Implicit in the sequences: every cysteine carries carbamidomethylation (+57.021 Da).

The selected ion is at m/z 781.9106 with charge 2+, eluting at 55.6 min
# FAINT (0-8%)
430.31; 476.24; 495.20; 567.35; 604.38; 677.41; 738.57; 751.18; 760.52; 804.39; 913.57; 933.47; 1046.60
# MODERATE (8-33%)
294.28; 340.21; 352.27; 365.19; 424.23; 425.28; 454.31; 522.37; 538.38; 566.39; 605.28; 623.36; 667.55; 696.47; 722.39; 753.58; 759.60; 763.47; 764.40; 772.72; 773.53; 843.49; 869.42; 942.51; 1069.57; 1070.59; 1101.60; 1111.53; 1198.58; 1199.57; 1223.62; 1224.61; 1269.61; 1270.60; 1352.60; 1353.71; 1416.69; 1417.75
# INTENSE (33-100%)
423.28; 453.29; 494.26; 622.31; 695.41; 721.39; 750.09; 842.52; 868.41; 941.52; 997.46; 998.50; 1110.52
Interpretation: PLEILEFVQEAM[Oxidation]K (firm)
Modifications: oxidation on M12
Formula: C71H115N15O22S
Bond coverage: 11 of 12
Observed mass: 1561.807 Da
Ion assignments:
ion	m/z
y2	294.28
b3	340.21
y6-H2O^2	352.27
y3	365.19
a4	425.28
b4	453.29
b4 M+1	454.31
y4-H2O	476.24
y4	494.26
y4 M+1	495.20
a5	538.38
b5	566.39
b5 M+1	567.35
y5-H2O	604.38
y5-NH3	605.28
y5	622.31
y5 M+1	623.36
b6-H2O	677.41
b6	695.41
b6 M+1	696.47
y6	721.39
y6 M+1	722.39
precursor-H2O^2	772.72
b7	842.52
b7 M+1	843.49
y7	868.41
y7 M+1	869.42
a8	913.57
b8	941.52
b8 M+1	942.51
y8	997.46
y8 M+1	998.50
b9	1069.57
b9 M+1	1070.59
y9	1110.52
y9 M+1	1111.53
b10	1198.58
b10 M+1	1199.57
y10	1223.62
y10 M+1	1224.61
b11	1269.61
b11 M+1	1270.60
y11	1352.60
y11 M+1	1353.71
b12	1416.69
b12 M+1	1417.75

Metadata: Recorded for this sample: run type: standard; material: synthetic tryptic peptide pool. Setup: Orbitrap Fusion ETD, CID. Fragment m/z values are accurate only to about 0.5. These are synthetic peptides, not a digest.